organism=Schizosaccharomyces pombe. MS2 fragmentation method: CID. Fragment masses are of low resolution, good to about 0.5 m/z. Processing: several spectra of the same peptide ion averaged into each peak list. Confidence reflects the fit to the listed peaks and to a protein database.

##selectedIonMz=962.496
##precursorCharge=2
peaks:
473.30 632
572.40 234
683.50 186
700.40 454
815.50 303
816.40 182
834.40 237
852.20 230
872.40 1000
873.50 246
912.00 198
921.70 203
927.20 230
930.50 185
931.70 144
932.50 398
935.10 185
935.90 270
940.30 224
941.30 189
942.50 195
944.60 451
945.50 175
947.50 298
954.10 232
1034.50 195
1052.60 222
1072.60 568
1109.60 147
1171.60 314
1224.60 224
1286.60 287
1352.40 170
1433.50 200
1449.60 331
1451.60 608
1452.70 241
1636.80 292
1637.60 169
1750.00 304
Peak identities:
m/z 473.30: y4
m/z 572.40: y5
m/z 700.40: y6
m/z 815.50: y7
m/z 872.40: y8
m/z 1072.60: y10
m/z 1171.60: y11
m/z 1286.60: y12
m/z 1449.60: y13
m/z 852.20: b7
m/z 1052.60: b9
m/z 1109.60: b10
m/z 1224.60: b11
m/z 1451.60: b13
m/z 1636.80: b15
m/z 1750.00: b16
m/z 683.50: y6-NH3
m/z 942.50: y9-NH3
m/z 834.40: b7-H2O
m/z 947.50: b8-H2O
m/z 1034.50: b9-H2O
m/z 816.40: y7 M+1
m/z 873.50: y8 M+1
m/z 1452.70: b13 M+1
What it could be:
- M[Oxidation]ITIYDVLSGDQVGQLR: 0.99
Formula: C83H138N22O28S
Backbone bonds with an ion: 11 of 16
Source protein: Meiotic recombination protein rec14 (rec14, Q09150)
Protein positions: 210-226
Species: Schizosaccharomyces pombe
Order taken from the database: M1-I4, L8-S9, G14-Q15